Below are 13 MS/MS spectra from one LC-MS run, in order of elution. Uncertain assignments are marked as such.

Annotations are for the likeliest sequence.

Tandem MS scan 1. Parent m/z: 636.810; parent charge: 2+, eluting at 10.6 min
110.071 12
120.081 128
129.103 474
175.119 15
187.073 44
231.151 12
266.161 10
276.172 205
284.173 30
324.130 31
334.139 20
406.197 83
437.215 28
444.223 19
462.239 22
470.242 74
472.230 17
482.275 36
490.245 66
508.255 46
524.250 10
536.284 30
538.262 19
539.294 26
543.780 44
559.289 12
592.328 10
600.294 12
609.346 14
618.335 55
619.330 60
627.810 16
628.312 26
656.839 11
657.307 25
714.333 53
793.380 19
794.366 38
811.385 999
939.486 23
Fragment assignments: nothing assigned
Peptide candidates: no peptide assigned

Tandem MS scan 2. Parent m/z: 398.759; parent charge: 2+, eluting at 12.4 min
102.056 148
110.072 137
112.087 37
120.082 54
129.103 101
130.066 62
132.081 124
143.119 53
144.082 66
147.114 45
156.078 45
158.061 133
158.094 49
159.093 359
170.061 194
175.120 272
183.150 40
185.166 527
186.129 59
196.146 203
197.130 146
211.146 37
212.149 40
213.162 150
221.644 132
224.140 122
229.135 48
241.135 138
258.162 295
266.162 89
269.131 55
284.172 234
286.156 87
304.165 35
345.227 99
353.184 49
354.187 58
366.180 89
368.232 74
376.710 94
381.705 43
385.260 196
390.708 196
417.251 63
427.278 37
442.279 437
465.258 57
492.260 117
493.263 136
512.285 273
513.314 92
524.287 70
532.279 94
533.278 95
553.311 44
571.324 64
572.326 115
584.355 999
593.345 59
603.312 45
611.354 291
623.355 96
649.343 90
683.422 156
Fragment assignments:
175.120 y(1)+ +R
385.260 y(3)+ +PL
513.314 y(4)+ +Q
584.355 y(5)+ +A
683.422 y(6)+ +V
213.162 b(2)+ +LV
158.094 y(1)-NH3+
368.232 y(3)-NH3+
284.172 y(5)-NH3++
185.166 a(2)+
112.087 imm R-NH3
Peptide candidates:
1. LVAQPLR: 85%
Modified residues: none | Backbone bonds with an ion: 5 of 6 | Protein match: Glutamate--tRNA ligase (gltX, A0A4P6HHH1) | Residues: 424-430
Further peaks fit a co-eluting peptide: FRTSPADIER (3+, m/z 397.88): y(2)+ 304.165, y(3)+ 417.251, b(4)+ 492.260, y(4)+ 532.279, y(5)+ 603.312

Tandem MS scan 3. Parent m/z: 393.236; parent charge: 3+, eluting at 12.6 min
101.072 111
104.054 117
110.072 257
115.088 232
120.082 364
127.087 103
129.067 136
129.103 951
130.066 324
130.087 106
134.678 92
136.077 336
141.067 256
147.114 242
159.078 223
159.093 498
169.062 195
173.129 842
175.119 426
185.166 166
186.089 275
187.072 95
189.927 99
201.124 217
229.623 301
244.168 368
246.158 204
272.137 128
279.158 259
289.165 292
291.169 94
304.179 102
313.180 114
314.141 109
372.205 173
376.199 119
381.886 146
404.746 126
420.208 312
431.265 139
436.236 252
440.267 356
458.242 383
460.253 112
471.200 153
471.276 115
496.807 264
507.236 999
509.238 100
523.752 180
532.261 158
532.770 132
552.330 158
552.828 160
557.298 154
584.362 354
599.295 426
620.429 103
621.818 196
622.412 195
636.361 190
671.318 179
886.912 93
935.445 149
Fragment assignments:
147.114 y(1)+ +K
244.168 y(2)+ +P
622.412 y(5)+ +HKI
404.746 y(6)++ +W
440.267 y(7)++ +A
496.807 y(8)++ +I
186.089 b(2)+ +GQ
129.103 y(1)-H2O+
130.087 y(1)-NH3+
552.330 y(9)-NH3++
169.062 b(2)-NH3+
101.072 imm Q
110.072 imm H
159.093 imm W
552.828 y(9)-NH3++ isotope
Peptide candidates:
1. GQIAWHKIPK: 95%
Modified residues: none | Backbone bonds with an ion: 6 of 9 | Protein match: AMP-binding protein (C3Y92_09035, A0A4P6HJQ8) | Residues: 508-517

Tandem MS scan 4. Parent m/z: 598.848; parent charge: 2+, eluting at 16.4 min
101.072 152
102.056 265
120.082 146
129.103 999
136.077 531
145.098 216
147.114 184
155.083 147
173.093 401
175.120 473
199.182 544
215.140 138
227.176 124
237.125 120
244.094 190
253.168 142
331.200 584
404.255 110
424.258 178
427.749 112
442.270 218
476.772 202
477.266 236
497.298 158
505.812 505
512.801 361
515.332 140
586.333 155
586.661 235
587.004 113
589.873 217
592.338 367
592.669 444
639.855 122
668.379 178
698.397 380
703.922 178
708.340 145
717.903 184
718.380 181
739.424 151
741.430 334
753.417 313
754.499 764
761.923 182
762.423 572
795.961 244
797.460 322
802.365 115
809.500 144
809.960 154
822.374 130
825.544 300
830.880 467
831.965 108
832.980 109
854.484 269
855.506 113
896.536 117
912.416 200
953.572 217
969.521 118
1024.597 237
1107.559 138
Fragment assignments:
175.120 y(1)+ +R
809.500 y(7)+
896.536 y(8)+ +S
1024.597 y(10)+ +AG
512.801 y(10)++
173.093 b(2)+ +TA
155.083 b(2)-H2O+
145.098 a(2)+
Peptide candidates:
1. TAAGSGHLLTLR: 60%

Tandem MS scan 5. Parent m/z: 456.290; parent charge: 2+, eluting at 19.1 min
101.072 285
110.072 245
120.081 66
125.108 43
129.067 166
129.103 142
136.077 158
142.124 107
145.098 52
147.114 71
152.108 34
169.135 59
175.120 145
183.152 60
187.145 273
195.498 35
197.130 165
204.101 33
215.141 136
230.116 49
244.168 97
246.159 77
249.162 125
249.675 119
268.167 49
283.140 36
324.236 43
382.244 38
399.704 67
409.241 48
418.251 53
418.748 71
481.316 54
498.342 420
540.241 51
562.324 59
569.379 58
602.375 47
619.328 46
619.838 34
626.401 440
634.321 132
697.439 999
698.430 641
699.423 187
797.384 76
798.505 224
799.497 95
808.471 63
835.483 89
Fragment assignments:
175.120 y(1)+ +R
498.342 y(4)+ +PIL
249.675 y(4)++
569.379 y(5)+ +A
626.401 y(6)+ +G
697.439 y(7)+ +A
215.141 b(2)+ +LT
481.316 y(4)-NH3+
197.130 b(2)-H2O+
268.167 b(3)-H2O+
187.145 a(2)+
101.072 internal-AG-CO
129.067 internal-AG
230.116 internal-TAG
Peptide candidates:
1. LTAGAPILR: 95%
Modified residues: none | Backbone bonds with an ion: 5 of 8 | Protein match: Efflux RND transporter periplasmic adaptor subunit (C3Y92_00855, A0A4P6HV55) | Residues: 81-89

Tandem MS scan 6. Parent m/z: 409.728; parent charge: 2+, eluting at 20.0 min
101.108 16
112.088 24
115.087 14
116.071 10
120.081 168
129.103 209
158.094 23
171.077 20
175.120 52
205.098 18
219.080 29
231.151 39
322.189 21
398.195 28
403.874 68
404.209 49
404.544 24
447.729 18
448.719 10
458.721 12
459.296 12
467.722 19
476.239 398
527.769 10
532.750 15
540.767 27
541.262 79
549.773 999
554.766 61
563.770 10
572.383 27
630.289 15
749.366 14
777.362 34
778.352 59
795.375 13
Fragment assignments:
459.296 y(4)+
572.383 y(5)+ +L
129.103 y(1)-H2O+
219.080 a(2)+
101.108 imm K
Peptide candidates:
1. DMLALQK: 60%

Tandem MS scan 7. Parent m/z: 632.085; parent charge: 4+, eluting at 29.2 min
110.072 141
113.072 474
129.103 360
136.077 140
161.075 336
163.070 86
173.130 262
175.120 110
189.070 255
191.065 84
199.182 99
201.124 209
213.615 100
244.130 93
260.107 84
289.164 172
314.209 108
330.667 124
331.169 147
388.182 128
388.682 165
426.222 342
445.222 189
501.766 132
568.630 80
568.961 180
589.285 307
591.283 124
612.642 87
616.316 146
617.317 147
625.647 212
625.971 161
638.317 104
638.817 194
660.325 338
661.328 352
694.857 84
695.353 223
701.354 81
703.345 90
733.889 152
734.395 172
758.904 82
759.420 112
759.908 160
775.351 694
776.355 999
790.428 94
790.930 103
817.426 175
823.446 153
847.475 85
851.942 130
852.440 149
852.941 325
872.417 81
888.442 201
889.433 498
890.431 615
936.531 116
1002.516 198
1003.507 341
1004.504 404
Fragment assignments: nothing assigned
Peptide candidates: not identified
Several fragments fit a peptide of similar m/z: GMADKLSGELLDAYHNR (3+, m/z 630.65): y(1)+ 175.120, b(2)+ 189.070, b(3)+ 260.107, y(2)+ 289.164, y(3)+ 426.222, y(4)+ 589.285, b(6)+ 616.316, y(5)+ 660.325, b(7)+ 703.345, y(6)+ 775.351

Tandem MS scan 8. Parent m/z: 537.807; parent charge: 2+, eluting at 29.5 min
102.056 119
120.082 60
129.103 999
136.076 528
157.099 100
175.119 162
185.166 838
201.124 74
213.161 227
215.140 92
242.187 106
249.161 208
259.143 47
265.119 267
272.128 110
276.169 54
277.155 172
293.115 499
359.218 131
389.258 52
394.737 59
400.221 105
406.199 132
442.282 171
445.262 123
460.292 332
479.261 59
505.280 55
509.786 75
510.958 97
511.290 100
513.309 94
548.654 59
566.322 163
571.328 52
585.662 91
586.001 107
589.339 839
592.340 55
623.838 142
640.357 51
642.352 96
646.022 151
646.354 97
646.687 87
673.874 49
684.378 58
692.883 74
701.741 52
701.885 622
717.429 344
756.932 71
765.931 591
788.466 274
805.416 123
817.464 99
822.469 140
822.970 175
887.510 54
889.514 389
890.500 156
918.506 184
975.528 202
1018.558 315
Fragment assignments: nothing assigned
Peptide candidates: unassigned

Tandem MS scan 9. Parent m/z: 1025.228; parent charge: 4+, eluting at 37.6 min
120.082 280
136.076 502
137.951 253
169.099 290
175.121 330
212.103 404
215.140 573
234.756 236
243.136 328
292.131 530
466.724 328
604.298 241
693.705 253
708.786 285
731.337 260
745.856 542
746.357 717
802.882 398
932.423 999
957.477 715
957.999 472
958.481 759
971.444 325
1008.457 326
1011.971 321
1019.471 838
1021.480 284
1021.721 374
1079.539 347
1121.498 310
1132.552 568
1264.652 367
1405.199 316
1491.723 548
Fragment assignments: nothing assigned
Peptide candidates: none found

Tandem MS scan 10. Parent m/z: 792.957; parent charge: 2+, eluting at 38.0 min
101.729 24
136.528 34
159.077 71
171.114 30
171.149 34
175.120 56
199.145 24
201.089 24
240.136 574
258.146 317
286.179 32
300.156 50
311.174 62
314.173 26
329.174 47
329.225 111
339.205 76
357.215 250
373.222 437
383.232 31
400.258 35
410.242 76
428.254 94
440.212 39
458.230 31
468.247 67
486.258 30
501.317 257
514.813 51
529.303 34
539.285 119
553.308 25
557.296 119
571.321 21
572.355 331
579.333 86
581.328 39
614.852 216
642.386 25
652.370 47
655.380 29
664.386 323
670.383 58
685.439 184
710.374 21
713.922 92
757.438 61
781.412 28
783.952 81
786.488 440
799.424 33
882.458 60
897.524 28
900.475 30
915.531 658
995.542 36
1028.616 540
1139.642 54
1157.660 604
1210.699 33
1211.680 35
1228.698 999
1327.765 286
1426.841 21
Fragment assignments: nothing assigned
Peptide candidates: none found

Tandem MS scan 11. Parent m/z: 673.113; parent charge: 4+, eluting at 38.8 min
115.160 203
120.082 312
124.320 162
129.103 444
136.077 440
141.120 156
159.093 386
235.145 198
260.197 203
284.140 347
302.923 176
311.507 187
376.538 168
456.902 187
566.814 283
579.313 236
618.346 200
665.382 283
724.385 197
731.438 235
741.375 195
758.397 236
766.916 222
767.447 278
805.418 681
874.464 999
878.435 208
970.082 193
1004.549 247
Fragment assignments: nothing assigned
Peptide candidates: no peptide assigned

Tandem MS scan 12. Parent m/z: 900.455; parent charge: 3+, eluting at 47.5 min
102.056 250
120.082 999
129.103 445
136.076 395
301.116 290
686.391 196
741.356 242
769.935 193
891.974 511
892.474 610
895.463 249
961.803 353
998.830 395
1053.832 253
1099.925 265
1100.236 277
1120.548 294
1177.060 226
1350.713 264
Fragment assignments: nothing assigned
Peptide candidates: not identified

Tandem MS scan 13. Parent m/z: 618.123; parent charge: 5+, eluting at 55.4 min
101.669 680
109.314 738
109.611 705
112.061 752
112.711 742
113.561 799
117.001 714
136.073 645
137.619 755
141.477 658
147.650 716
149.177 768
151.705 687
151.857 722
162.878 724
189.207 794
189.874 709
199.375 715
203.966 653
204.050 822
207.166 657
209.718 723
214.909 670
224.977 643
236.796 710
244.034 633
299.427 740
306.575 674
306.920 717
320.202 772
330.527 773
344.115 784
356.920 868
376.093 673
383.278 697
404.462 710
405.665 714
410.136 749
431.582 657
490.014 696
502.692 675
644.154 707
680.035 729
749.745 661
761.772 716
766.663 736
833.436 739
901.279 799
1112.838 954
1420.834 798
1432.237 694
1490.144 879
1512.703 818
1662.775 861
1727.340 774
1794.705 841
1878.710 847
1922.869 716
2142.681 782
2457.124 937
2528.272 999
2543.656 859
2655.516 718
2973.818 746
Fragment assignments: nothing assigned
Peptide candidates: no peptide assigned

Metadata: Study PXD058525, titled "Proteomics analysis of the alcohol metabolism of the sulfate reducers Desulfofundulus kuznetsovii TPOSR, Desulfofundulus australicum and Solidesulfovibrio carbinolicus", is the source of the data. Label-free proteomics of sulfate-reducing bacteria grown on different alcohols as electron donors, with lactate as a non-alcohol control, to identify the alcohol dehydrogenases and aldehyde oxidoreductases used. Desulfofundulus kuznetsovii TPOSR was grown on methanol, ethanol, propanediols, butanol, pentanol and heptanol, with and without cobalt and vitamin B12. Desulfofundulus australicum and Solidesulfovibrio carbinolicus were grown on methanol, ethanol and lactate, in biological triplicates. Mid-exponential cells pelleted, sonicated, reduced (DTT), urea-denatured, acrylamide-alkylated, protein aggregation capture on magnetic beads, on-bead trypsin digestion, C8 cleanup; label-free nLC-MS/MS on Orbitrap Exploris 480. Recorded for this sample: material: cells; genotype: wild type; treatment: electron donor: ethanol; dose: 20 mM; medium: sulfate basal medium with cobalt and vitamin B12; time: mid-exponential phase. Proteolytic enzyme: trypsin. The instrument in this experiment was Orbitrap Exploris 480; ions were fragmented by HCD.